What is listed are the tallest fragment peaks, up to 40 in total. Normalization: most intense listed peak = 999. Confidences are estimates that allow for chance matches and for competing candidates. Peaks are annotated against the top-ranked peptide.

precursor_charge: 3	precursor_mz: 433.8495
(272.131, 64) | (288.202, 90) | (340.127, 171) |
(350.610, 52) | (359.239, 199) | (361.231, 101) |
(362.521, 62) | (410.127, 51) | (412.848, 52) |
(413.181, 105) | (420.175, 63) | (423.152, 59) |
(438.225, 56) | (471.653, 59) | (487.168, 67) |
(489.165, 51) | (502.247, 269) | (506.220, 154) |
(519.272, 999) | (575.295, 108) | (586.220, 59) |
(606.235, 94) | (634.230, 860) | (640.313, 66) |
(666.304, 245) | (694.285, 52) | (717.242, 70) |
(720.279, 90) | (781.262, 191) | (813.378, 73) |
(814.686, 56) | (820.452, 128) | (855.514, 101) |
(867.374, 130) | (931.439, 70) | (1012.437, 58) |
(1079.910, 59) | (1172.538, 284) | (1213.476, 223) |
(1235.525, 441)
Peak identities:
288.20 → y2 +LR
359.24 → y3 +A
519.27 → y4 +C[+57.0215]
666.30 → y5 +M[+15.9949]
813.38 → y6 +F
340.13 → b3 +SHD
487.17 → b4 +M[+15.9949]
634.23 → b5 +F
781.26 → b6 +M[+15.9949]
502.25 → y4-17
606.24 → a5
Call: SHDM[+15.9949]FM[+15.9949]C[+57.0215]ALR [confident]
Modifications: oxidation on M4, oxidation on M6 and carbamidomethylation on C7
Molecular formula: C52H82N16O17S3
Monoisotopic mass: 1298.5206 Da
Error: +4.7 ppm
Backbone bonds with an ion: 6 of 9
Measured neutral mass: 1298.527 Da
Order taken from the database: S1-D3, L9-R10

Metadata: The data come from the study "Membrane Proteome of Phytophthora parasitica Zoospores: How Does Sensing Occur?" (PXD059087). The sample was sourced from Phytophthora nicotianae. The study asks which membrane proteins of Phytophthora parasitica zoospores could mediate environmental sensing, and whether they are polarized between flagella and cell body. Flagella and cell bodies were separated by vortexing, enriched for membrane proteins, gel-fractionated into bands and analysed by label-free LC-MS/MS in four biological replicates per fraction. Conditions of this sample: material: zoospore flagella membrane fraction; time: zoospore stage; medium: V8 liquid medium, then 2% water agar for 7 days, zoospores released in water; extract: membrane-enriched (Mem-PER), SDS-PAGE gel band in-gel tryptic digest. The proteins were cleaved with trypsin. Spectrometer: timsTOF Pro.